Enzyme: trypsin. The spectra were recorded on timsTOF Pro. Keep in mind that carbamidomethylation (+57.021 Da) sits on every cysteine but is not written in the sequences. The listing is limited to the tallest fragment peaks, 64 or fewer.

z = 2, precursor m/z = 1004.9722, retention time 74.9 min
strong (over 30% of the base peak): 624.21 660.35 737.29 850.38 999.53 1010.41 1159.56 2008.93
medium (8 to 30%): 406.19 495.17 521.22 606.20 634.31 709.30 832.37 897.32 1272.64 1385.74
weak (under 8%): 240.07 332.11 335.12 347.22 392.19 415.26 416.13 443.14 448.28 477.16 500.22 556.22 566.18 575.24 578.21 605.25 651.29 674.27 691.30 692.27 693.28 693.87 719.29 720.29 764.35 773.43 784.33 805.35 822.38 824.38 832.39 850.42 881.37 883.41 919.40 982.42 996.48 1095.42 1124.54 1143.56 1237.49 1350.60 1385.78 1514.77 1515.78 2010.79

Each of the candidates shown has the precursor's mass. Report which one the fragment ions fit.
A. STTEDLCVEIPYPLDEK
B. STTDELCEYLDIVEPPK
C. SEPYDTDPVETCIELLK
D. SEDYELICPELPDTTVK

D fits best. Matched b and y fragment ions: 0 for A, 0 for B, 1 for C and 15 for D.

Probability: 0.99
Annotated peaks: b3 = 332.11 | y3 = 347.22 | int YEL = 406.19 | y4 = 448.28 | b4-H2O = 477.16 | b4 = 495.17 | int ICPE = 500.22 | int DYEL = 521.22 | b5-H2O = 606.20 | b5 = 624.21 | y6 = 660.35 | a6 = 709.30 | b6-H2O = 719.29 | b6 = 737.29 | y7 = 773.43 | a7 = 822.38 | b7-H2O = 832.37 | b7 = 850.38 | a8 = 982.42 | y9 = 999.53 | b8 = 1010.41 | y10 = 1159.56 | y11 = 1272.64 | y12 = 1385.74 | y13 = 1514.77 | y13 isotope = 1515.78 | prec = 2008.93